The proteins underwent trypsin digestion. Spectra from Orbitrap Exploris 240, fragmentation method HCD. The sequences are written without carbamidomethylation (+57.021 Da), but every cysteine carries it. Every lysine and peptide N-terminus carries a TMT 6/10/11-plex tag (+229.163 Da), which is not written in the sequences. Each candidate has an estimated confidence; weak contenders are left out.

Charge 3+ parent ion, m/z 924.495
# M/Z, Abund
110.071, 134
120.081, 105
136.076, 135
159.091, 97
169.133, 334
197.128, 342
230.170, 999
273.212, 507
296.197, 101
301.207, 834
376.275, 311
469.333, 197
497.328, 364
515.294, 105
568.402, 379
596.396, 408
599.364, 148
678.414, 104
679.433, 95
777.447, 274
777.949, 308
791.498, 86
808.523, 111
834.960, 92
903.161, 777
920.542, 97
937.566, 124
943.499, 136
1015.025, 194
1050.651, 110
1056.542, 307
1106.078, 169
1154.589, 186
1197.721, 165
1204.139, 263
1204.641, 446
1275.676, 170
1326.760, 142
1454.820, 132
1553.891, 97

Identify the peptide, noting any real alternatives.
  APVVM(+15.99)GSSEDVQEFLEIYRK (high)

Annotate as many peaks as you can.
120.081 (imm. F); 136.076 (imm. Y); 169.133 (PV-CO internal); 197.128 (PV internal); 230.170 (intact tag); 273.212 (a1); 296.197 (PVV internal); 301.207 (b1); 376.275 (y1); 469.333 (a3); 497.328 (b3); 568.402 (a4); 596.396 (b4); 599.364 (y7(2+)); 678.414 (y3-NH3); 679.433 (b5-CH4SO); 777.447 (y10(2+)); 777.949 (y10(2+)+i); 791.498 (y4-NH3); 808.523 (y4); 834.960 (y11(2+)); 903.161 (precursor-CH4SO(3+)); 920.542 (y5-NH3); 937.566 (y5); 1015.025 (y15(2+)); 1050.651 (y6); 1154.589 (b10-CH4SO); 1197.721 (y7); 1326.760 (y8); 1454.820 (y9); 1553.891 (y10)

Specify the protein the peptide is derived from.
Fructose-1,6-bisphosphatase 1 (Fbp1, Q9QXD6), residues 315 to 334.